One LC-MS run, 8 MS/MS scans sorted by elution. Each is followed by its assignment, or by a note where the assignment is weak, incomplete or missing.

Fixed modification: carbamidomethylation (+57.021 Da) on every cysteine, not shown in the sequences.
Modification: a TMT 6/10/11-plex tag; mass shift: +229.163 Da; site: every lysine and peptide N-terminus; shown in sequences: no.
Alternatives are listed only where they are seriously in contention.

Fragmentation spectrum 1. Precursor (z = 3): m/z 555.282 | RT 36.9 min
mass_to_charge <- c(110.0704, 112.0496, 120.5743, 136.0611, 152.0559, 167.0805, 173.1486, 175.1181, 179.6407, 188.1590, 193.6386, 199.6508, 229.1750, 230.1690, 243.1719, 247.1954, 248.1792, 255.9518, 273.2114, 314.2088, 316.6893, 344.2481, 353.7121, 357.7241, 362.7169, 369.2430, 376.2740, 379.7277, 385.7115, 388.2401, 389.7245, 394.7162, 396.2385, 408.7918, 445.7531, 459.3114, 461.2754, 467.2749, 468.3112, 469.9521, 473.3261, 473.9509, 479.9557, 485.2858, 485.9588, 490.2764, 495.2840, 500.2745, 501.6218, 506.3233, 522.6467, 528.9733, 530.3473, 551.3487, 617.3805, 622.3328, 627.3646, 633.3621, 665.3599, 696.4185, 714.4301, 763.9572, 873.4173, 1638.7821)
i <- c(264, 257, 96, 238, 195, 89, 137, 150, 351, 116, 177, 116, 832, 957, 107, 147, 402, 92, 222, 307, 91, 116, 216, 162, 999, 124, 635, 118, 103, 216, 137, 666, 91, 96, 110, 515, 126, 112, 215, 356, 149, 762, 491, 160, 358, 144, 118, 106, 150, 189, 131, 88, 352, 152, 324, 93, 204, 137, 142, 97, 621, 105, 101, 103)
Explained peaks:
y1	376.2740
b1²⁺	193.6386
b2²⁺	243.1719
b3²⁺	316.6893
y2-CH4SO	459.3114
y3-CH4SO	530.3473
y4-CH4SO	617.3805
y5-CH4SO	714.4301
b2-NH3	468.3112
b5-H3PO4²⁺	394.7162
whole tag	230.1690
Match: RVM(ox)SS(ph)PSAM(ox)K
Estimated confidence: favoured
Lower-ranked matches: RVM(ox)S(ph)SPSAM(ox)K - outside chance
The fragments leave the site open.

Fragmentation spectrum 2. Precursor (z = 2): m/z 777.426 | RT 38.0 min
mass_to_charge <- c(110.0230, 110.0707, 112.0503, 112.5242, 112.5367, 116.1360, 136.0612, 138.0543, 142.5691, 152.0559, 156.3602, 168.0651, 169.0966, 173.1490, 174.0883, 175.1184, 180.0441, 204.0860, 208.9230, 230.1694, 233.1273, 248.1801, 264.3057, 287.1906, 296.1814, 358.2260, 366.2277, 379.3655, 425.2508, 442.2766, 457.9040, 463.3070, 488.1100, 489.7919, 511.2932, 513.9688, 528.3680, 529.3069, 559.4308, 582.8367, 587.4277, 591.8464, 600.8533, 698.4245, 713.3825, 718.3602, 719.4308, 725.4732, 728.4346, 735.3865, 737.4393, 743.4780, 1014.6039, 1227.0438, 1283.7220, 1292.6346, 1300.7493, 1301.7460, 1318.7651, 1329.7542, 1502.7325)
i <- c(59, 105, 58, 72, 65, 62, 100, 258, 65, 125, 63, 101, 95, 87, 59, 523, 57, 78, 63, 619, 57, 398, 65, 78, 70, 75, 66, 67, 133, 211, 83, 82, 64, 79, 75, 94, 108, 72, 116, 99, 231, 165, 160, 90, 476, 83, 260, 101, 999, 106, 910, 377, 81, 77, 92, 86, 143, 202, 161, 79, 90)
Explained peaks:
y1	175.1184
y4	442.2766
y5	529.3069
b1	587.4277
y4-NH3	425.2508
y5-H2O	511.2932
b3-H3PO4	743.4780
b6-H3PO4	1014.6039
b8-H3PO4²⁺	591.8464
a1	559.4308
precursor-H3PO4²⁺	728.4346
whole tag	230.1694
Match: KSS(ph)PSSPAVR
Estimated confidence: probable
Formula: C58[13C]8H115N16[15N]2O22P
Intensity explained: 37%

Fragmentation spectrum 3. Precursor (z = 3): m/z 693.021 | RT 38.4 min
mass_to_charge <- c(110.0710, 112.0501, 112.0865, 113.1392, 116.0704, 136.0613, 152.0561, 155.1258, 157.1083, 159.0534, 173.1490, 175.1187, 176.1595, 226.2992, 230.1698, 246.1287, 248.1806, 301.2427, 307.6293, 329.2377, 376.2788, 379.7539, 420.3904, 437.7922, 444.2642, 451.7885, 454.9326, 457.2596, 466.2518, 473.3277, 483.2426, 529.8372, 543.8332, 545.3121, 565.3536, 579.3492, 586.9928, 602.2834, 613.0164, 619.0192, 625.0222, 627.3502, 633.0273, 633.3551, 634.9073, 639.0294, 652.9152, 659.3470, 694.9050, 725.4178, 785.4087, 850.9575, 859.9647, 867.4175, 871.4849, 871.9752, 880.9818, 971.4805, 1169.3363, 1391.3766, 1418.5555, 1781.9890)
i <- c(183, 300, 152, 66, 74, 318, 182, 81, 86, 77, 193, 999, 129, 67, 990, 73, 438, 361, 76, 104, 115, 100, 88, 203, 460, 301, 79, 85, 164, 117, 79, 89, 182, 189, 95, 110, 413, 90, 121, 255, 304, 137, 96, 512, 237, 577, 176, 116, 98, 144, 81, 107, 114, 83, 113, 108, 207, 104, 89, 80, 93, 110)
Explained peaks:
y1	175.1187
b1	329.2377
b2	444.2642
b3	545.3121
b4²⁺	451.7885
b6²⁺	543.8332
b7²⁺	579.3492
y1-H2O	157.1083
a1	301.2427
immonium R-NH3	112.0865
whole tag	230.1698
Match: VDTKPSATSS(ph)SM(ox)RR
Estimated confidence: outside chance
Lower-ranked matches: VDTKPSATSSS(ph)M(ox)RR - outside chance; VDTKPSATS(ph)SSM(ox)RR - outside chance; VDTKPSAT(ph)SSSM(ox)RR - outside chance
The fragments leave the site open.

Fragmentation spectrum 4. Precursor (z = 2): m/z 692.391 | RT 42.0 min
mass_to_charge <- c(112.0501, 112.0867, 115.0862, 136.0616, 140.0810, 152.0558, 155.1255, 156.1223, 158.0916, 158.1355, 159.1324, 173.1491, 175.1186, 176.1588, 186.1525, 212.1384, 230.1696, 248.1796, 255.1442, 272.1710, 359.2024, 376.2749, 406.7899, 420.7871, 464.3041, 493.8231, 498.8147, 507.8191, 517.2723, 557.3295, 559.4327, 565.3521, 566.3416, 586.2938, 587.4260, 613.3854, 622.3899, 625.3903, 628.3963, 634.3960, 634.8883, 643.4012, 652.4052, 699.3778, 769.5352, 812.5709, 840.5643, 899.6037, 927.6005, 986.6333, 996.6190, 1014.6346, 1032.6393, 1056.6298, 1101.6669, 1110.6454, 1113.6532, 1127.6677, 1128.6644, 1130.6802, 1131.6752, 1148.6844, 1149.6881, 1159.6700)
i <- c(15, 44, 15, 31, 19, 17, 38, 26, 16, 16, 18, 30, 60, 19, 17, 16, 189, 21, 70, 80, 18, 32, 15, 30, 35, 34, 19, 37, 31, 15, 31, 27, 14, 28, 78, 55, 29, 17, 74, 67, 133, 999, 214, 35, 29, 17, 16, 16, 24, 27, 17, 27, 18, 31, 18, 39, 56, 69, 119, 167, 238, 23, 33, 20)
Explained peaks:
y1	175.1186
y2	272.1710
y3	359.2024
y5	517.2723
b1	587.4260
y1-NH3	158.0916
y2-NH3	255.1442
y6-H3PO4	586.2938
y7-H3PO4	699.3778
b3-H3PO4	769.5352
b4-H3PO4	840.5643
b4-H3PO4²⁺	420.7871
b5-H3PO4	927.6005
b5-H3PO4²⁺	464.3041
b6-H3PO4	1014.6346
b6-H3PO4²⁺	507.8191
a1	559.4327
precursor-H3PO4²⁺	643.4012
immonium R-NH3	112.0867
whole tag	230.1696
Match: KLS(ph)ASSPR
Estimated confidence: secure
Formula: C51[13C]8H105N14[15N]2O19P
Intensity explained: 49%

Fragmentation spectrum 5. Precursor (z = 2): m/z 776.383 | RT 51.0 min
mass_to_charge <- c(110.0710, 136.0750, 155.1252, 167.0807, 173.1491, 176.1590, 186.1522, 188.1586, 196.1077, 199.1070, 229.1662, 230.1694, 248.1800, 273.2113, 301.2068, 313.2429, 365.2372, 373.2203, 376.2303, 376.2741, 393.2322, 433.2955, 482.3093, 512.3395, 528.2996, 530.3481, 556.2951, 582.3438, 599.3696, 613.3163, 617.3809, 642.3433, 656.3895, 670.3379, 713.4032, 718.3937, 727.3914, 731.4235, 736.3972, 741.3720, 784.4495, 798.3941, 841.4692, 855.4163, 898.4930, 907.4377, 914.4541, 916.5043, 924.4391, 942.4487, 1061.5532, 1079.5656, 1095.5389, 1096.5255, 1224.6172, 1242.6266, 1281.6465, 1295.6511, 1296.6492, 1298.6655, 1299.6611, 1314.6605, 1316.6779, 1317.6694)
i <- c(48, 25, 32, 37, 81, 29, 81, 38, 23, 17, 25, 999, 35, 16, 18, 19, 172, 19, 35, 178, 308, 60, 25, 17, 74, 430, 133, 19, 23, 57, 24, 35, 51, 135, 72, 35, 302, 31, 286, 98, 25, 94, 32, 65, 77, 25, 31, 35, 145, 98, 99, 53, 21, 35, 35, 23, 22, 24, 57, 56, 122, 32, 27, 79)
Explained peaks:
y1	376.2741
y2	433.2955
y3	530.3481
b1	393.2322
b2	556.2951
b3	613.3163
b4	670.3379
b5	741.3720
b6	798.3941
b7	855.4163
y3-H2O	512.3395
y4-H3PO4	599.3696
y5-H3PO4	656.3895
y7-H3PO4	784.4495
y8-H3PO4	841.4692
y9-H3PO4	898.4930
y10-H3PO4	1061.5532
b8-H3PO4	924.4391
a1	365.2372
a2	528.2996
a4	642.3433
precursor-H3PO4²⁺	727.3914
immonium Y	136.0750
whole tag	230.1694
Match: YYGGAGGS(ph)PGK
Estimated confidence: secure
Formula: C61[13C]8H105N14[15N]2O22P
Intensity explained: 67%

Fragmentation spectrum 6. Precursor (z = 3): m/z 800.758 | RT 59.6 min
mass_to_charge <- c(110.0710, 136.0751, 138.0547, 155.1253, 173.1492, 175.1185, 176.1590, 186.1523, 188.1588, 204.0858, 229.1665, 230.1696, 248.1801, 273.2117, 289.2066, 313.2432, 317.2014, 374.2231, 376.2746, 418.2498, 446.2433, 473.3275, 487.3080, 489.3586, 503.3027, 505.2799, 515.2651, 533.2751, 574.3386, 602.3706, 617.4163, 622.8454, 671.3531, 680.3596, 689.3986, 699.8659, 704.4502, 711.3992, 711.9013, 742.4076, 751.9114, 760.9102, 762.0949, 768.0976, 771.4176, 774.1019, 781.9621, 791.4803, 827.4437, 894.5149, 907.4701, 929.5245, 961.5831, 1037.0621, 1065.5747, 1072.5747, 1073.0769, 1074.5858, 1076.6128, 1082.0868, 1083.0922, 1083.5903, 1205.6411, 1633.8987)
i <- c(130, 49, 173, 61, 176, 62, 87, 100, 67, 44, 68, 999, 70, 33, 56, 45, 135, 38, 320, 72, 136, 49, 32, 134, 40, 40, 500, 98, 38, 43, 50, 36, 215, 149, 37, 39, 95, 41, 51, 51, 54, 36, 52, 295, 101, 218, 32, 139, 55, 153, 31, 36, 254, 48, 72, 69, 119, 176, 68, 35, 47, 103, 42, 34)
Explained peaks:
y1	376.2746
y2	489.3586
y3	617.4163
y4	704.4502
y5	791.4803
y7	961.5831
y8	1076.6128
y10²⁺	781.9621
y12²⁺	894.5149
b1	317.2014
b2	446.2433
b3-H3PO4	515.2651
b8-H3PO4²⁺	671.3531
b9-H3PO4²⁺	699.8659
b13-H3PO4²⁺	907.4701
a1	289.2066
a2	418.2498
precursor-H3PO4³⁺	768.0976
int PQKED	827.4437
whole tag	230.1696
Match: SES(ph)PQKEDGLSSQLK
Estimated confidence: secure
Formula: C91[13C]12H174N22[15N]3O37P
Intensity explained: 55%

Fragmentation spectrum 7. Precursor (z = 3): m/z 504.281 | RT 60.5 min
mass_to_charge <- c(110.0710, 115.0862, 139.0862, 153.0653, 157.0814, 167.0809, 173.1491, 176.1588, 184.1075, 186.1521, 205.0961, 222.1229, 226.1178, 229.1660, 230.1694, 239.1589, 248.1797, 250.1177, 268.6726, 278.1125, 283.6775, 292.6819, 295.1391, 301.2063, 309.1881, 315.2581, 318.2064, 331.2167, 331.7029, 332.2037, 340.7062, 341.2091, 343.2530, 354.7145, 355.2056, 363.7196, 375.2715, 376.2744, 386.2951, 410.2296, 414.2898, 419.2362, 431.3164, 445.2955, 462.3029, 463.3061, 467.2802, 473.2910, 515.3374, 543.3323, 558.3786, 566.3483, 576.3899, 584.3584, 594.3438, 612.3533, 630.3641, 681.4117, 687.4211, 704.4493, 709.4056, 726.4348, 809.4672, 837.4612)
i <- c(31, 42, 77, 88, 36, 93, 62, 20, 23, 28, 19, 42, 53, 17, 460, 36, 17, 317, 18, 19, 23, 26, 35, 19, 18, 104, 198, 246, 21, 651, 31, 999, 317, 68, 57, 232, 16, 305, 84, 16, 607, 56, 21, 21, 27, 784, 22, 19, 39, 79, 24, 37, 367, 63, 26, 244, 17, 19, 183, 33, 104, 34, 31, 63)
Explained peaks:
y1	376.2744
y2	463.3061
y3	576.3899
y4	704.4493
b1	343.2530
b2	414.2898
b3	543.3323
y2-H2O	445.2955
y3-H2O	558.3786
y4-NH3	687.4211
b4-H3PO4	612.3533
b5-H3PO4	709.4056
b6-H3PO4	837.4612
a1	315.2581
a2	386.2951
a3	515.3374
int PQ	226.1178
whole tag	230.1694
Match: LAES(ph)PQLSK
Estimated confidence: secure
Formula: C58[13C]8H114N13[15N]2O22P
Intensity explained: 49%

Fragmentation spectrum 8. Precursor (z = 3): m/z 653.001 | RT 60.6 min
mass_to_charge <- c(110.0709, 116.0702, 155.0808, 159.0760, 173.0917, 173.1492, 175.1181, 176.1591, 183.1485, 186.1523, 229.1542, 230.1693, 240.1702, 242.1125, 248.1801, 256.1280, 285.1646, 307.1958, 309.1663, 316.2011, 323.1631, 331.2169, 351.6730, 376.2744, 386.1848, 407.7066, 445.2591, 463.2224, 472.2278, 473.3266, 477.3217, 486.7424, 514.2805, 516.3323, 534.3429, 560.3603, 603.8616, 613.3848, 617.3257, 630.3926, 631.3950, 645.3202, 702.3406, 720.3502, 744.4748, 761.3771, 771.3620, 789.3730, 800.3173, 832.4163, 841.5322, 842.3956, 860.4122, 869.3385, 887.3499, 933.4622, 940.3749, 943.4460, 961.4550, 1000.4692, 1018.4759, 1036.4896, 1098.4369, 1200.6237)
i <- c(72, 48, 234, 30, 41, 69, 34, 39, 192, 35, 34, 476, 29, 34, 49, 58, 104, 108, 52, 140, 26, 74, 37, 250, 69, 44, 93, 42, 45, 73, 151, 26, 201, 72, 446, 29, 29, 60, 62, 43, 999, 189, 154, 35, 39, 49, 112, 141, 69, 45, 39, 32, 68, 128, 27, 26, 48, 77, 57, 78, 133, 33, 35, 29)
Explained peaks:
y1	376.2744
y2	477.3217
y3	534.3429
y4	631.3950
y4²⁺	316.2011
y5	744.4748
y6	841.5322
b1	331.2169
b2	445.2591
b5	800.3173
b6	887.3499
y3-H2O	516.3323
y4-H2O	613.3848
y4-H2O²⁺	307.1958
b3-H3PO4	514.2805
b4-H3PO4	645.3202
b5-H3PO4	702.3406
b6-H3PO4	789.3730
b6-H2O	869.3385
b7-H3PO4	860.4122
b7-H2O	940.3749
b8-H3PO4	961.4550
b9-H3PO4	1018.4759
b9-H2O	1098.4369
int GP	155.0808
int SA	159.0760
int AT	173.0917
int TGP	256.1280
whole tag	230.1693
Match: TNS(ph)MGSATGPLPGTK
Estimated confidence: secure
Formula: C74[13C]8H140N19[15N]2O29PS
Intensity explained: 71%

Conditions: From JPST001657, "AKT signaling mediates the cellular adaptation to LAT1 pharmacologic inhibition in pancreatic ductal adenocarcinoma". The material is from Homo sapiens. The study asks how pancreatic cancer cells adapt to pharmacologic inhibition of the amino acid transporter LAT1. MIA PaCa-2 cells were treated with the LAT1 inhibitor JPH203, and a second experiment combined it with the AKT inhibitor MK-2206. Each experiment is one TMT-multiplexed set: the phosphoproteomics set was enriched by IMAC and run as several fractions, and the combination set was run as two runs. The digesting enzyme was trypsin. Instrument: Q Exactive.